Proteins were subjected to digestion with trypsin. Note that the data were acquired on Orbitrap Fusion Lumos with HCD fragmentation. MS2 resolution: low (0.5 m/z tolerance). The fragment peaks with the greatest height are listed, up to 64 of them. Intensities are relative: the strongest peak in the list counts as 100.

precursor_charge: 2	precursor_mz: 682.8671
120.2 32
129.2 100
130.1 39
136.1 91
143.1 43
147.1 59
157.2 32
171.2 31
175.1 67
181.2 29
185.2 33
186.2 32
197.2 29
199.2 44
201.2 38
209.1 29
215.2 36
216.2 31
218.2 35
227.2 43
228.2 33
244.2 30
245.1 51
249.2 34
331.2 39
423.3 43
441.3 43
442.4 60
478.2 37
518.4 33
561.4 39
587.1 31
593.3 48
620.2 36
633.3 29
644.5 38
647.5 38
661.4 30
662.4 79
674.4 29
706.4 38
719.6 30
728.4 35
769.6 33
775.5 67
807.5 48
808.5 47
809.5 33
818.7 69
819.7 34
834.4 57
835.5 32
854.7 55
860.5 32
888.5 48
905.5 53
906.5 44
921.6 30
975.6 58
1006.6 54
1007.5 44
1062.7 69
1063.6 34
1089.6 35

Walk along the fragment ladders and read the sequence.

Precursor at m/z 682.8671 and 2+, hence neutral mass 1363.720 Da.

Reading from the C-terminal end, the y series starts at water plus a proton (19.018):
y2 218.2: +199.2 = a gap consistent with A + K/Q
y3 331.2: +113.0 = L/I
y5 561.4: +230.2 = a gap consistent with D + D, or E + T, or M + V
y6 662.4: +101.0 = T
y7 775.5: +113.1 = L/I
y8 888.5: +113.0 = L/I
y9 975.6: +87.1 = S
y10 1062.7: +87.1 = S
Interval from the last y ion to the full peptide (MH+): 302.0 = unidentified residues

b series read N-terminus first; origin at a proton (1.007):
b2 175.1: +174.1 = perhaps S + S
b? 905.5: +730.4 = unidentified residues

Given the precursor mass, the b ion at 175.1 and the y ion at 1062.7 break bonds that are 127.9 apart: K/Q
Given the precursor mass, the b ion at 905.5 and the y ion at 561.4 break bonds that are 101.2 apart: T
Given the precursor mass, the b ion at 905.5 and the y ion at 331.2 break bonds that are 129.0 apart: E

What the steps support is (174.1 Da)(K/Q)SSLLTTEL(199.2 Da); they leave the rest open. Any L could be I.

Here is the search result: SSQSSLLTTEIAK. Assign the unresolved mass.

SS accounts for the 174.1 gap (calc. 174.064).
AK accounts for the 199.2 gap (calc. 199.132).
Its calculated mass is 1363.719 Da, and the precursor gives 1363.720.

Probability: 0.99
Peak identities: 218.2 y2, 331.2 y3, 561.4 y5, 662.4 y6, 775.5 y7, 888.5 y8, 975.6 y9, 1062.7 y10, 175.1 b2, 905.5 b9, 129.2 y1-H2O, 147.1 y1 or a2, 1063.6 y10 13C